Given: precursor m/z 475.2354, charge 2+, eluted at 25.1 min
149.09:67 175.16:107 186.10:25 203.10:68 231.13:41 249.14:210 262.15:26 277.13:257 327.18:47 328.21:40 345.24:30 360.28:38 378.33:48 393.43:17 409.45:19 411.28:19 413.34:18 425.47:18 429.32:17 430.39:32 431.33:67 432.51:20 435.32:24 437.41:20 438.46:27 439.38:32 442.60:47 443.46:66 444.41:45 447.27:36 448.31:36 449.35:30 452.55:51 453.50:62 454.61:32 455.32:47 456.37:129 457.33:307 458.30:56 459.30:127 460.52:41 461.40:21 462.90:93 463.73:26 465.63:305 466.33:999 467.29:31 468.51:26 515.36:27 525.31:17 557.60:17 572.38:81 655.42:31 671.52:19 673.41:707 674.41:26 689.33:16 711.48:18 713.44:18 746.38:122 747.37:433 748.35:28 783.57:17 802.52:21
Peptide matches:
#1 FETVPNDK (probable)
PTMs: none
Error: +1.0 ppm
Explained intensity: 50%
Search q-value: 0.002
From protein: UDP-N-acetylmuramoyl-L-alanyl-D-glutamate--2,6-diaminopimelate ligase (murE, Q182Z8)
Residues: 332-339
Peak identities: 466.33 is p-H2O++; 673.41 is y(6); 277.13 is b(2); 249.14 is a(2); 456.37 is y(4)-NH3; 459.30 is b(4)-H2O; 572.38 is y(5); 378.33 is b(3); 455.32 is y(4)-H2O; 360.28 is b(3)-H2O; 655.42 is y(6)-H2O; 262.15 is y(2); 674.41 is y(6) M+1; 802.52 is y(7)

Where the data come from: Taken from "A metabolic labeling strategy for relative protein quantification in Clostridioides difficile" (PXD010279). Species sampled: Clostridioides difficile 630. The sample: strain: 630Δerm; material: cells; extract: cytosolic protein fraction; medium: brain heart infusion (BHI) complex medium; time: late exponential phase; internal standard: 15N-labelled cells grown on 15N-CDCM. Enzymatic digestion was performed using trypsin. Mass spectrometer: LTQ Orbitrap Velos. Fragmentation method: CID. Fragment m/z values are accurate only to about 0.5.